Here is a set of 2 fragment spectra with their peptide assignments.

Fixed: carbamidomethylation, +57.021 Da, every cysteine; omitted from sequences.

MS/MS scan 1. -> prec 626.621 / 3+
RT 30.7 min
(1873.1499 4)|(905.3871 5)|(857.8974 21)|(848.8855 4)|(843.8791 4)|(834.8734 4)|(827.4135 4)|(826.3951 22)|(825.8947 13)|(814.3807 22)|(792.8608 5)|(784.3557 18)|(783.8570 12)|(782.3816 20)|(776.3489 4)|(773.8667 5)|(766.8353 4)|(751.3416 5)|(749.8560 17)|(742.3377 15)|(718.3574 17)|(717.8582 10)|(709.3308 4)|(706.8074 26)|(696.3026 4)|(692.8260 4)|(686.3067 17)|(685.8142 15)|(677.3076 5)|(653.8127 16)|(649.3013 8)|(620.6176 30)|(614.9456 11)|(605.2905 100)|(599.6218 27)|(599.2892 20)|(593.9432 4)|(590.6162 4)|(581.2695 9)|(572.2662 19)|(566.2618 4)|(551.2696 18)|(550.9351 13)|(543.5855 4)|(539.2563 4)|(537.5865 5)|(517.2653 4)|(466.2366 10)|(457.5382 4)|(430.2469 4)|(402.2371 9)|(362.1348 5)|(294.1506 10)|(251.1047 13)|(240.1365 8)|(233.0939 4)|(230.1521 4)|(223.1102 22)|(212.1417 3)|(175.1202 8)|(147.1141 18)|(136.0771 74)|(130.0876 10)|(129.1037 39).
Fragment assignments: y1 (147.1141), y2 (294.1506), y4 (466.2366), y5 (581.2695), y6 (696.3026), y11 2+ (685.8142), y12 2+ (749.8560), y13 2+ (814.3807), y14 2+ (857.8974), y14 3+ (572.2662), b2 (251.1047), b10 2+ (649.3013), b11 2+ (706.8074), b12 2+ (742.3377), b13 2+ (792.8608), y1-H2O (129.1037), y1-NH3 (130.0876), y2-CH4SO (230.1521), y4-CH4SO (402.2371), y5-CH4SO (517.2653), y11-CH4SO 2+ (653.8127), y11-NH3 2+ (677.3076), y12-CH4SO 2+ (717.8582), y13-CH4SO 2+ (782.3816), y14-CH4SO 2+ (825.8947), y14-H2O 2+ (848.8855), b2-H2O (233.0939), b3-H2O (362.1348), b13-H2O 2+ (783.8570), b13-NH3 2+ (784.3557), a2 (223.1102), precursor-CH4SO 3+ (605.2905), precursor-H2O 3+ (620.6176), imm(Y) (136.0771), y12-CH4SO 2+ M+1 (718.3574), y14-CH4SO 2+ M+1 (826.3951)
Interpretation: YSEKQERNFDDATM[+15.9949]K (almost certain, 99%)
Calculated monoisotopic mass: 1876.8261 Da | Cleavages seen: 10 of 14 | Residues whose order the peaks leave open: Q5-F9

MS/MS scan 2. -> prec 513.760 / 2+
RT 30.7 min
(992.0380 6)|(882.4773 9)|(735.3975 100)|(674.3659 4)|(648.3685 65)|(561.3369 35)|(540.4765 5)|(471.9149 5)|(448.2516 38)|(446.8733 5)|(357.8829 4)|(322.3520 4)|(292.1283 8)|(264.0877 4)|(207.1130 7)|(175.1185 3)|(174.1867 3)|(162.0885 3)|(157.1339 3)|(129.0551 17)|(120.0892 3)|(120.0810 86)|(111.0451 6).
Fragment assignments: y1 (175.1185), y4 (448.2516), y5 (561.3369), y6 (648.3685), y7 (735.3975), y8 (882.4773), b3 (292.1283), imm(F) (120.0810)
Interpretation: SGFSSISVSR (highly likely, 85%); alternatively something unlisted (less likely, 15%)
Calculated monoisotopic mass: 1025.5142 Da | Cleavages seen: 6 of 9 | Residues whose order the peaks leave open: S1-G2, S7-S9

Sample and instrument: Source organism: Homo sapiens. Digestion: trypsin. Fragmentation | HCD.